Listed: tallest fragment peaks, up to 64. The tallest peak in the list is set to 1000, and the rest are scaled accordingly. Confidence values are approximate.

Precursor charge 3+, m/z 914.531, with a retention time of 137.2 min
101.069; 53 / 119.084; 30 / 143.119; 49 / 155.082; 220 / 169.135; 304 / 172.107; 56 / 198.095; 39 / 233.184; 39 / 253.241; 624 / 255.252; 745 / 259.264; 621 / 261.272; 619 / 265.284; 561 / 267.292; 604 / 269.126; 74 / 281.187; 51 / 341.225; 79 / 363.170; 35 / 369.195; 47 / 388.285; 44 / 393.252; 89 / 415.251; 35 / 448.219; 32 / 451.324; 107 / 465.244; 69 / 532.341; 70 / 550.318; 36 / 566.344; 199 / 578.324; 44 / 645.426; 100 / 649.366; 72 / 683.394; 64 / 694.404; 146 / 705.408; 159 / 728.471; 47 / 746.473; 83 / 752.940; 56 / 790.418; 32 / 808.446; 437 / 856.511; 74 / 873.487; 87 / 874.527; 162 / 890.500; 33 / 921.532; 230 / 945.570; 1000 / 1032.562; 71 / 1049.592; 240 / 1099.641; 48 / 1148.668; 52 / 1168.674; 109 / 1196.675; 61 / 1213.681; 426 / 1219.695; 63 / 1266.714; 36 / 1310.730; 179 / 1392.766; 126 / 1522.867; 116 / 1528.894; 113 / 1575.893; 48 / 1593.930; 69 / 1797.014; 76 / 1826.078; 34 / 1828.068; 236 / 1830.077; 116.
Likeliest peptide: (tmtpro)-LGGLTQAPGNPVLAVQINQDK(tmtpro), 0.99
Monoisotopic mass: 2740.5733 Da
Explained intensity: 45%
Bonds covered: 16 of 20
Measured neutral mass: 2740.571 Da
Residues whose order the peaks leave open: L1-G3, P8-G9, V12-L13
Identified fragments:
451.32: y1
566.34: y2
694.40: y3
808.45: y4
921.53: y5
1049.59: y6
1148.67: y7
1219.70: y8
1528.89: y11
1797.01: y14
532.34: b3
645.43: b4
746.47: b5
874.53: b6
945.57: b7
1099.64: b9
1213.68: b10
1310.73: b11
1522.87: b13
1593.93: b14
1032.56: y6-NH3
890.50: y14-NH3++
728.47: b5-H2O
856.51: b6-H2O
1196.68: b10-NH3
1392.77: b12-NH3
1575.89: b14-H2O
155.08: internal-PG
269.13: internal-PGN
465.24: internal-PGNPV

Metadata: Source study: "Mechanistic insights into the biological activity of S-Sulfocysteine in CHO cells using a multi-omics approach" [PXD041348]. Organism: Cricetulus griseus. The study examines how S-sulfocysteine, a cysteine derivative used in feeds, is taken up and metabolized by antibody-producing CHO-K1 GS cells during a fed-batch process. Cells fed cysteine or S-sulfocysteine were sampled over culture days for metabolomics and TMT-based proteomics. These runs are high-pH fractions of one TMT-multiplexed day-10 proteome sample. Digested with trypsin. Acquisition instrument: timsTOF Pro.